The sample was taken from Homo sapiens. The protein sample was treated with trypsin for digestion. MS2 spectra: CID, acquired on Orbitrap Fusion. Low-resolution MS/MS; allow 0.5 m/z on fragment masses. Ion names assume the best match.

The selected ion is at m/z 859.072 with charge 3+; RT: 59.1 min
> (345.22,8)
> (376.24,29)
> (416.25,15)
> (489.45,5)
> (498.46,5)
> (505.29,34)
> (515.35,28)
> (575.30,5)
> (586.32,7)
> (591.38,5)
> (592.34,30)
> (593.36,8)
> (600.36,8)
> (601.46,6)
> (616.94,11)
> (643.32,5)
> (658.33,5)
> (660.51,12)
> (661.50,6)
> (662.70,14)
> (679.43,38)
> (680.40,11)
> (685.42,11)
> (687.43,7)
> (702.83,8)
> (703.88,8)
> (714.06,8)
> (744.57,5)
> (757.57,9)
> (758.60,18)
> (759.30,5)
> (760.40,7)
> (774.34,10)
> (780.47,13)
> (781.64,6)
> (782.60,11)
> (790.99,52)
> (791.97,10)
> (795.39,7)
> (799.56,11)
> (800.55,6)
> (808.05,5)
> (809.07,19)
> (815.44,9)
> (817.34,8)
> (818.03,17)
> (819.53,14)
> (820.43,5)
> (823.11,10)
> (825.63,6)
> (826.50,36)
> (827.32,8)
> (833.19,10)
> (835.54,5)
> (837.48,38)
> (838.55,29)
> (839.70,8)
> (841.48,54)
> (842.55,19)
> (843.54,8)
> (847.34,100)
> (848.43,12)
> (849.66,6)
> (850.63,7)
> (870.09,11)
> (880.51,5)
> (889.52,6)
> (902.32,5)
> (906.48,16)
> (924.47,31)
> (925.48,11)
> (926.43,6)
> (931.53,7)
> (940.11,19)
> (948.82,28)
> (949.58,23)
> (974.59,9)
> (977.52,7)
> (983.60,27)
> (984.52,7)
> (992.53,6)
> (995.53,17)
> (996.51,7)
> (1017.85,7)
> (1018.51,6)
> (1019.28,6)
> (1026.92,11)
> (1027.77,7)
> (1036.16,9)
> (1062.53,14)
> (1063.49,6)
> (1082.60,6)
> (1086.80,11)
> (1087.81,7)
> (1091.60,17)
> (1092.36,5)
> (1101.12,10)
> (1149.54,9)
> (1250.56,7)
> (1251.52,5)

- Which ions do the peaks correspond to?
  b(1) 345.22
y(1) 376.24
b(2) 416.25
y(2) 505.29
y(3) 592.34
y(3) iso1 593.36
b(4) 600.36
b(11)-H2O++ 616.94
b(12)-H2O++ 660.51
y(4) 679.43
y(4) iso1 680.40
b(5) 687.43
y(12)++ 714.06
y(13)++ 757.57
b(6) 774.34
y(5) 780.47
y(5) iso1 781.64
b(14)++ 790.99
b(15)++ 826.50
y(6) 837.48
b(16)++ 870.09
y(7)-H2O 906.48
y(7) 924.47
y(7) iso1 925.48
b(18)-H2O++ 940.11
y(8)-H2O 977.52
b(19)-H2O++ 983.60
b(19)++ 992.53
y(8) 995.53
y(8) iso1 996.51
b(20)-H2O++ 1026.92
b(20)++ 1036.16
b(9) 1062.53
b(9) iso1 1063.49
b(21)-H2O++ 1091.60
b(10) 1149.54
b(11) 1250.56
b(11) iso1 1251.52

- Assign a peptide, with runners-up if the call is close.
  (tmt)-DAPSSSSSNSTSNEASGTSSEK(tmt) (99%)